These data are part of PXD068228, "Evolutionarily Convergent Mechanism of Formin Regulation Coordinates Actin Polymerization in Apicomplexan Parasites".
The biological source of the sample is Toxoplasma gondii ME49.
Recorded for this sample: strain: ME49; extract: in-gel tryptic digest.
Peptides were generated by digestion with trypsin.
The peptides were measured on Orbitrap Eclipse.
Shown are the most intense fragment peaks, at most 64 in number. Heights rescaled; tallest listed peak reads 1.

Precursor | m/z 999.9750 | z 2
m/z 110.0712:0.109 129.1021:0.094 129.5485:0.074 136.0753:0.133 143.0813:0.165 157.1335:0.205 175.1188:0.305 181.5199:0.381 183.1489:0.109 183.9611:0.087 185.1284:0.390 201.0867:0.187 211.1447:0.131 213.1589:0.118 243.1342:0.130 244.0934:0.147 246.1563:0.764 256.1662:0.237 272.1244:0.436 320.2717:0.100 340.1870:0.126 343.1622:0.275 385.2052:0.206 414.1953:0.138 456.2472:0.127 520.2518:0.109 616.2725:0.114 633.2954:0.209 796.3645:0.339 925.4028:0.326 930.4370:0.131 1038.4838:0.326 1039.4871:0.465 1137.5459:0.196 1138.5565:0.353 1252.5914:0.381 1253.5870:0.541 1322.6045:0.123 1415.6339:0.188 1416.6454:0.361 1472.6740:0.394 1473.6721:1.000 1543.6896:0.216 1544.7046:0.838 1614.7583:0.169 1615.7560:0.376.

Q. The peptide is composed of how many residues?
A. The peptide has 19 residues.

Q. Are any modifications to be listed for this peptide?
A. None to report.

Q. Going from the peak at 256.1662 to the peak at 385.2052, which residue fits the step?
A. The difference is 129.0390, which corresponds to glutamate (E), residue mass 129.0426.

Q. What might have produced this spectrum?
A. LAAEAAGYDVLEYNASDAR
Confidence: 99%

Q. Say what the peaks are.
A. {"136.0753": "imm. Y", "143.0813": "AA internal", "157.1335": "a2+", "175.1188": "y1+", "185.1284": "b2+", "201.0867": "AE internal", "213.1589": "VL internal", "243.1342": "LE internal", "246.1563": "y2+", "256.1662": "b3+", "272.1244": "AAE internal", "343.1622": "AAEA internal", "385.2052": "b4+", "456.2472": "b5+", "616.2725": "y6-NH3+", "633.2954": "y6+", "796.3645": "y7+", "925.4028": "y8+", "1038.4838": "y9+", "1137.5459": "y10+", "1252.5914": "y11+", "1253.5870": "y11+ isotope", "1415.6339": "y12+", "1472.6740": "y13+", "1543.6896": "y14+", "1614.7583": "y15+"}